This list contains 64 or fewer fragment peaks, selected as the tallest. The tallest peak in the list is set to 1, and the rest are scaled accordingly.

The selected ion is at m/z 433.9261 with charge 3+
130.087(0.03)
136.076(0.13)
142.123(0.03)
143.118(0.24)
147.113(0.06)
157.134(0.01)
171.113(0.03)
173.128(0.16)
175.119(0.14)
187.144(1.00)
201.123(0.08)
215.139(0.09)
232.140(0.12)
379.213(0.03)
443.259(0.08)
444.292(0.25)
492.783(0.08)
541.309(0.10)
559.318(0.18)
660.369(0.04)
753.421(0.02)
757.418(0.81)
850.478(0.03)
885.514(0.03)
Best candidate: TISLKPTDGLVR (99%)
Modified residues: none
Chemical formula: C57H102N16O18
Theoretical neutral mass: 1298.7558 Da
Intensity explained: 87%
Bond coverage: 7 of 11
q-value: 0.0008
Order not fixed by the main ion series: T1-I2, S3-L4, G9-V11
Ions assigned: a2 at 187.144; y7 at 757.418; y4 at 444.292; int(GL-CO) at 143.118; y5 at 559.318; int(IS-CO) at 173.128; y1 at 175.119; y5-H2O at 541.309; b2 at 215.139; int(IS) at 201.123; y8 2+ at 443.259; y6 at 660.369; int(GL) at 171.113; y7 2+ at 379.213; y8 at 885.514

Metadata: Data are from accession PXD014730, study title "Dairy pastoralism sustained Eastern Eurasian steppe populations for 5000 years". Sample details: organism: Homo sapiens (ancient); material: dental calculus; extract: demineralized, SP3 protein extraction. Enzyme: trypsin. The instrument was Q Exactive.